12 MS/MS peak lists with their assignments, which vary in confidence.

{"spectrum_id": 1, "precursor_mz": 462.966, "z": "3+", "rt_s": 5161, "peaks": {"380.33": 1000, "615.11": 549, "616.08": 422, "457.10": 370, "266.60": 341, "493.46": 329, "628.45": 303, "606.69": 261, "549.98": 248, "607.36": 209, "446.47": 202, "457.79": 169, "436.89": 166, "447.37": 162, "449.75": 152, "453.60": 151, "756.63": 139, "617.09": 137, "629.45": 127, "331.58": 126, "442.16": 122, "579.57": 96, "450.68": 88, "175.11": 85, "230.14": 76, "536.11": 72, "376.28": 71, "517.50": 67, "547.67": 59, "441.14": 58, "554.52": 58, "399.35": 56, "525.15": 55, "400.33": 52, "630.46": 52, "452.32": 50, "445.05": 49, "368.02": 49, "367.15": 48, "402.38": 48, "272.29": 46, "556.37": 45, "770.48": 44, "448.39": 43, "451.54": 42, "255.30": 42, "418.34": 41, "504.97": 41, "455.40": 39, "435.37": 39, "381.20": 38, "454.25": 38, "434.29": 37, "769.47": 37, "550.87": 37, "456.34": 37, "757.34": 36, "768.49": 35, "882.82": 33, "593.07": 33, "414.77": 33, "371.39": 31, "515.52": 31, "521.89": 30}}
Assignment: not identified

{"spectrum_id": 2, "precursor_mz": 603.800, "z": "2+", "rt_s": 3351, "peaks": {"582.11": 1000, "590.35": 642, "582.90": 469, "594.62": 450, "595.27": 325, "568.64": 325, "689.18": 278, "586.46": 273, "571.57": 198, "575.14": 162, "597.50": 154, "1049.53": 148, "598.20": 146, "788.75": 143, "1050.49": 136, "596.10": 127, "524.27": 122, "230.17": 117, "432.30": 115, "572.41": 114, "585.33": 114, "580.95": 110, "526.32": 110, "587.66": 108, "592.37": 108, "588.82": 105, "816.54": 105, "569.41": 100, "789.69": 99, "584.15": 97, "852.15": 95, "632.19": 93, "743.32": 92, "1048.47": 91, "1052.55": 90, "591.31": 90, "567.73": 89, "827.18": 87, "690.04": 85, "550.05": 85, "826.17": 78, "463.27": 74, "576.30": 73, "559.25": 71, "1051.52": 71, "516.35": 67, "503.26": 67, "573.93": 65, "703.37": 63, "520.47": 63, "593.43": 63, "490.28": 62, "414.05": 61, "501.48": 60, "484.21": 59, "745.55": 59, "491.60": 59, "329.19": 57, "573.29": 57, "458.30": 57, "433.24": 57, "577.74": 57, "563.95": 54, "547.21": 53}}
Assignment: unidentified

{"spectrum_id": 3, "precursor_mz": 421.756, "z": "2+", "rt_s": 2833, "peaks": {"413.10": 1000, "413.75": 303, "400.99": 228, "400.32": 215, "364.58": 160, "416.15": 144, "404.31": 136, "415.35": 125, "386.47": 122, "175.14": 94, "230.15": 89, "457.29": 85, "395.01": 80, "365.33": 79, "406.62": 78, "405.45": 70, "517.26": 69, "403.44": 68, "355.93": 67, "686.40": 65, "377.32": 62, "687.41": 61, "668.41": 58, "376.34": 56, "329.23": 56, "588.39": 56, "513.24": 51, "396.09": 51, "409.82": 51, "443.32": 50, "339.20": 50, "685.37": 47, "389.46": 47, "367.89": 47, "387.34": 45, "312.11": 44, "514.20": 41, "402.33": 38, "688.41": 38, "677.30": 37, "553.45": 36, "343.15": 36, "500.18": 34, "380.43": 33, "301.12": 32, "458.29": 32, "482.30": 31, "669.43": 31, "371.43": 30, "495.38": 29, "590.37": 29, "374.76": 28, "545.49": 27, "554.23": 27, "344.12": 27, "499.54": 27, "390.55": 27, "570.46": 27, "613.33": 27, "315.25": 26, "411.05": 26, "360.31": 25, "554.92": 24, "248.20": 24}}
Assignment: (tmt)-VGGAPGR
Estimated probability: 40%
Ion assignments: 413.10 (p-H2O²⁺); 400.32 (y4); 415.35 (a3); 386.47 (b2); 175.14 (y1); 457.29 (y5); 668.41 (b6); 443.32 (b3); 387.34 (b2+i); 458.29 (y5+i); 669.43 (b6+i)

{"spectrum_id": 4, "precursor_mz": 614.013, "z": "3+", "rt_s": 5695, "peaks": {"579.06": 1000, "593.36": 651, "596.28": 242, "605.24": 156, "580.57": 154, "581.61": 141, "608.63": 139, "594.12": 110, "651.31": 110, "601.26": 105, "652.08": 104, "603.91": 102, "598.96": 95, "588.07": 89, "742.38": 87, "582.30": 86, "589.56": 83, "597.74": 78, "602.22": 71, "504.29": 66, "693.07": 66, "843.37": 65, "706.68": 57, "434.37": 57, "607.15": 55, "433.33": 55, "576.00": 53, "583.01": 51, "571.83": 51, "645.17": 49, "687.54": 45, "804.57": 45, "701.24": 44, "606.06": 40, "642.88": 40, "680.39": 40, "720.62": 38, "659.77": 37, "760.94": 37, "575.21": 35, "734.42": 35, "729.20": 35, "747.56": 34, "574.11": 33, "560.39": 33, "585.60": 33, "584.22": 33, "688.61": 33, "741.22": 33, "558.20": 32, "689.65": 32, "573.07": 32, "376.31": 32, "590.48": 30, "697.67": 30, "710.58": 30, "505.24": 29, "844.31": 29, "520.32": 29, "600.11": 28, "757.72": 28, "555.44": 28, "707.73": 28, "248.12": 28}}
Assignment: unidentified

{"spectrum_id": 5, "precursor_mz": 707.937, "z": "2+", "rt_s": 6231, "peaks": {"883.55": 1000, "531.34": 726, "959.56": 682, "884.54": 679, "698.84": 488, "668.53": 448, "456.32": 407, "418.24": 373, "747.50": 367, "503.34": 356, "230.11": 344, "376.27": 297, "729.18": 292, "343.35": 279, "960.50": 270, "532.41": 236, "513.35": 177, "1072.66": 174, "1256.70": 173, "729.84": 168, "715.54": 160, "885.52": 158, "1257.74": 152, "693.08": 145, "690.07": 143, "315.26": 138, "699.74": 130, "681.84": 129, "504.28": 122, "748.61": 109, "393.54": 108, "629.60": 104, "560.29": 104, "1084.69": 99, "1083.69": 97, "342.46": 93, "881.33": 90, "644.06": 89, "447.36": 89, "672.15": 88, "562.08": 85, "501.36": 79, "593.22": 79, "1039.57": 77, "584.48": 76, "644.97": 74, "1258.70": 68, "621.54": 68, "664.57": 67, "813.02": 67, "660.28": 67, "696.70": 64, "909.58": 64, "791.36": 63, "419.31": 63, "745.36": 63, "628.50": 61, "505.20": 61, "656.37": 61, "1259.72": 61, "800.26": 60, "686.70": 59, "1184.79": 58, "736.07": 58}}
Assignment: (tmt)-ILPDSGGVAK(tmt)
Estimated probability: 75%
Ion assignments: 959.56 (y8); 698.84 (p-H2O²⁺); 668.53 (b4); 456.32 (b2); 747.50 (y6); 376.27 (y1); 343.35 (b1); 960.50 (y8+i); 1072.66 (y9); 315.26 (a1); 748.61 (y6+i); 447.36 (y2); 1039.57 (b9)

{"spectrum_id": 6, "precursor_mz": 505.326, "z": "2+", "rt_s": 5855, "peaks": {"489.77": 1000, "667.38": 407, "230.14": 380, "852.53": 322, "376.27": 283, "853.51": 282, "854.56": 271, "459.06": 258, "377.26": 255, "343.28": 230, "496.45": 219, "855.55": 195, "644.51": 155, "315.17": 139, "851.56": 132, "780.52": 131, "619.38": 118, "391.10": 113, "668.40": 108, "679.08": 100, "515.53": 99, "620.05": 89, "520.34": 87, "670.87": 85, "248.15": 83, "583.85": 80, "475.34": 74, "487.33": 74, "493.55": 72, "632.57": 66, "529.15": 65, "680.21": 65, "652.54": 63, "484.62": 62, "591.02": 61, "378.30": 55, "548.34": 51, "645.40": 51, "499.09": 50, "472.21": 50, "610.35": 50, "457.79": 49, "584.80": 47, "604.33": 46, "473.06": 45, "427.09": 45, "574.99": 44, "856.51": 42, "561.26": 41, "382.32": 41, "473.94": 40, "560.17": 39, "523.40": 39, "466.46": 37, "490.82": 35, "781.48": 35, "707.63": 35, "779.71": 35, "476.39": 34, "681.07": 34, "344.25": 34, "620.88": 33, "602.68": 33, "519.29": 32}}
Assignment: no confident match

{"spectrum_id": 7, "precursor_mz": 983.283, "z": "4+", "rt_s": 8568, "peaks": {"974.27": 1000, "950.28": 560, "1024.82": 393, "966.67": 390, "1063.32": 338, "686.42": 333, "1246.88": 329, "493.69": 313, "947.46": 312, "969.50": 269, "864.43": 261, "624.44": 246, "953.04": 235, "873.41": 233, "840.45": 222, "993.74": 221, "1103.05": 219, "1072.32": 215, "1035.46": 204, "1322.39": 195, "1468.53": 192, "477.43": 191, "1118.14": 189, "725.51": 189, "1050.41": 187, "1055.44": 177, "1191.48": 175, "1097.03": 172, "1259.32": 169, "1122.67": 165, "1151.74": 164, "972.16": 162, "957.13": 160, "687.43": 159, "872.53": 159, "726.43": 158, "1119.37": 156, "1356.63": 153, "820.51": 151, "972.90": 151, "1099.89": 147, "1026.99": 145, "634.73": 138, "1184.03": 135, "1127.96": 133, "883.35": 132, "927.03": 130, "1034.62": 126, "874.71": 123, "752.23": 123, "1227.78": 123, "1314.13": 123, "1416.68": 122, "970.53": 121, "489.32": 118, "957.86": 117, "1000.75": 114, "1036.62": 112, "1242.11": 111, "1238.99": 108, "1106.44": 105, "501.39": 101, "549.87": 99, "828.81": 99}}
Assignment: unidentified

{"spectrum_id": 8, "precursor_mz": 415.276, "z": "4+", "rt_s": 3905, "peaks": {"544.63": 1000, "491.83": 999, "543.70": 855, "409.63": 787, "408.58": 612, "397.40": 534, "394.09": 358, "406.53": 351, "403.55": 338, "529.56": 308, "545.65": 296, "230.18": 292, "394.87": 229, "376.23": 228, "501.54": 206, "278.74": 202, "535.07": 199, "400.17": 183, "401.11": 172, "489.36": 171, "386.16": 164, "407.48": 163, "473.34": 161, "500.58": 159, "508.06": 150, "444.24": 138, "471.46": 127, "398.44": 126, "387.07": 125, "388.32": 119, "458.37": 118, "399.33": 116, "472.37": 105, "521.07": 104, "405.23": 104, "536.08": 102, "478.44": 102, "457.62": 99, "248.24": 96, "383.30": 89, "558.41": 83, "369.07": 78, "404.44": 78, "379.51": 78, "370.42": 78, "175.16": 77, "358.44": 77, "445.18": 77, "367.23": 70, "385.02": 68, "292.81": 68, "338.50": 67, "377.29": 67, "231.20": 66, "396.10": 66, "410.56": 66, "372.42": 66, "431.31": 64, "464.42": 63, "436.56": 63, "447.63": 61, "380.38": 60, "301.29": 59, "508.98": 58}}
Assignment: none found

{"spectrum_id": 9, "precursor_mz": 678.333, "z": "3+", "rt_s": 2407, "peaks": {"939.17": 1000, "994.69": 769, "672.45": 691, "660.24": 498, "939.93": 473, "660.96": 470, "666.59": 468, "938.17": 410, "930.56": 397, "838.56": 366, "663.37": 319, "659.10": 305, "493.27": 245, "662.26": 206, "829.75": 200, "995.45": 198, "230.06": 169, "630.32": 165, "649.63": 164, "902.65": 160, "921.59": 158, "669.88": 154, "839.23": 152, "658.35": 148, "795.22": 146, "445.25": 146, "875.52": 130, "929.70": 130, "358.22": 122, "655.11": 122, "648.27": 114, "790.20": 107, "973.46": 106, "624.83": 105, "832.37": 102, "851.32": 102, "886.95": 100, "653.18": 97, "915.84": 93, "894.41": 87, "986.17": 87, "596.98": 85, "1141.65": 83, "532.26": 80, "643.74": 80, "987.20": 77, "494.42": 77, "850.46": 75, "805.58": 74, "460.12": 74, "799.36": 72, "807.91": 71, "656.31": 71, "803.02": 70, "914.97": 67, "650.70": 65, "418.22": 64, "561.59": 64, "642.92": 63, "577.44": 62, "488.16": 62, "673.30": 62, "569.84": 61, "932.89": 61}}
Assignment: unidentified

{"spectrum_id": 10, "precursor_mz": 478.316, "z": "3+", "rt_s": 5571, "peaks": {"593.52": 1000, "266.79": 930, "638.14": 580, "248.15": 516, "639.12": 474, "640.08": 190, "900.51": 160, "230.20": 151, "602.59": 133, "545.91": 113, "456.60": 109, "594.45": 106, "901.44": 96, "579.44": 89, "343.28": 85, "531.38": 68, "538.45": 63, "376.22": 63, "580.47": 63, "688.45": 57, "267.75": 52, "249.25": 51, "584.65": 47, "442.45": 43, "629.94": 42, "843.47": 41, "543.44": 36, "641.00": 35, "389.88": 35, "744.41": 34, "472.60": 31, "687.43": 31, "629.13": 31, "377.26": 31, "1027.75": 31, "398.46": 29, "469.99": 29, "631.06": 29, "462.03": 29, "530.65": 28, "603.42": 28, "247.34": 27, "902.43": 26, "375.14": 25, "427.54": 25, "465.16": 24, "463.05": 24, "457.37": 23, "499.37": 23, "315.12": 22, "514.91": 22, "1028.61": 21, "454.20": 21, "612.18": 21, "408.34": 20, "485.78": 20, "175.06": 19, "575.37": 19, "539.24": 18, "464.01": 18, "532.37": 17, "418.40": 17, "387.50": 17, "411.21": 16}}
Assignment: unidentified

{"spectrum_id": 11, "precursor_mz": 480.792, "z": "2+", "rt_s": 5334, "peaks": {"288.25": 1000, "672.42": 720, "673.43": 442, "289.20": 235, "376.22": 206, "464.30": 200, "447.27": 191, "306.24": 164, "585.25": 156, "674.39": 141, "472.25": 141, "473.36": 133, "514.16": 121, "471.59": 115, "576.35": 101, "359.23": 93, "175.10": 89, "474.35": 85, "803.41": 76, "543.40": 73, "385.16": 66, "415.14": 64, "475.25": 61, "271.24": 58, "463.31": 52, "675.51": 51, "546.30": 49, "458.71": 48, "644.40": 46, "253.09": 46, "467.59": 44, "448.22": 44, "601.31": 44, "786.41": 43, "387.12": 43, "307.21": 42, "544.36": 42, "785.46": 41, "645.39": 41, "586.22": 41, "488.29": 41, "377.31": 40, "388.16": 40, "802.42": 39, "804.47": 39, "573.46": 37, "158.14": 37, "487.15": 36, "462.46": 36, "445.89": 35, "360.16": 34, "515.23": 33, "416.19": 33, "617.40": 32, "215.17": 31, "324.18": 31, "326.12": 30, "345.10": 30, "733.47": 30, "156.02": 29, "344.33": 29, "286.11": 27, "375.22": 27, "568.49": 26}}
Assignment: not identified

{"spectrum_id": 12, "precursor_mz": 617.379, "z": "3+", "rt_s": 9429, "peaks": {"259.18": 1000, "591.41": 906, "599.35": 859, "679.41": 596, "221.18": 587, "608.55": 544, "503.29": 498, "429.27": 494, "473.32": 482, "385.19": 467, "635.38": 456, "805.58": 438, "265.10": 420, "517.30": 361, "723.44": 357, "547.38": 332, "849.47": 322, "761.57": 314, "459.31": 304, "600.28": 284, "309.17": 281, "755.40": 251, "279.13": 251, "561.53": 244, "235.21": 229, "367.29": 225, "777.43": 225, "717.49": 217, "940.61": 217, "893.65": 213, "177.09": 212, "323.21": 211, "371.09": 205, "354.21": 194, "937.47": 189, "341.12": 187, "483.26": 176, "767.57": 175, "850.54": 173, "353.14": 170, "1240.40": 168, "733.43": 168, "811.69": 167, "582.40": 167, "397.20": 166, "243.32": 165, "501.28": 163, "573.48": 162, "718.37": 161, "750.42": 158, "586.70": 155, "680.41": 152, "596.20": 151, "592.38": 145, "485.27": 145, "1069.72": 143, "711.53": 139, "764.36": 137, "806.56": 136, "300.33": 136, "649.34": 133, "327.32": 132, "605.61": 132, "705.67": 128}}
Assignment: unassigned

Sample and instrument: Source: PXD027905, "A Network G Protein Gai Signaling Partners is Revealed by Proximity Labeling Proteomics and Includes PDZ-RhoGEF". The biological source of the sample is Homo sapiens. The digest was prepared with trypsin. Instrument: Orbitrap Fusion (fragmentation by CID). Low-resolution MS/MS; allow 0.5 m/z on fragment masses.